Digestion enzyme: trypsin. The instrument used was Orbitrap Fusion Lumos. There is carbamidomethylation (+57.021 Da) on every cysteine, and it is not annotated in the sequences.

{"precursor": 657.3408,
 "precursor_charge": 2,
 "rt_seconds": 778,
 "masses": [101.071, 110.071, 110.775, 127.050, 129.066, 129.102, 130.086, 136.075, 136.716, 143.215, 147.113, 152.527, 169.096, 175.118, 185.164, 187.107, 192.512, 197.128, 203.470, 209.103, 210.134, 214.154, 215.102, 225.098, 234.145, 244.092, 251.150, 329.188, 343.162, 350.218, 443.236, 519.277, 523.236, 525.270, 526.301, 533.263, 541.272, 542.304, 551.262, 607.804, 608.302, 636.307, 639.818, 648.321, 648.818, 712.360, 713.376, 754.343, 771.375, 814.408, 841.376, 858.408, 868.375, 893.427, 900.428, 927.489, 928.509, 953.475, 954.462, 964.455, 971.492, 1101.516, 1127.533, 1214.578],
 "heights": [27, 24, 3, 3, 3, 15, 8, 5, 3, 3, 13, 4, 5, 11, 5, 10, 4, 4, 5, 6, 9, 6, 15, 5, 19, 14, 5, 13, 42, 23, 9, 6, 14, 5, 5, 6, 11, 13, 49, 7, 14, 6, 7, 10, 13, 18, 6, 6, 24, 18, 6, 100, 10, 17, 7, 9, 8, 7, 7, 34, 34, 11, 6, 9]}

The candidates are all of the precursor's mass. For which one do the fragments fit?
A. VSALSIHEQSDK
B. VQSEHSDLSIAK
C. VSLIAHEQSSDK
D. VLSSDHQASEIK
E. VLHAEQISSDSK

Option E: VLHAEQISSDSK. b and y ions matched in the spectrum: 4 for A, 3 for B, 4 for C, 5 for D and 9 for E.

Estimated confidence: high, 99%
What each peak is:
147.113,y1
234.145,y2
523.236,y5
893.427,y8
964.455,y9
1101.516,y10
551.262,y10²⁺
607.804,y11²⁺
350.218,b3
129.102,y1-H2O
130.086,y1-NH3
185.164,a2
101.071,immonium Q
110.071,immonium H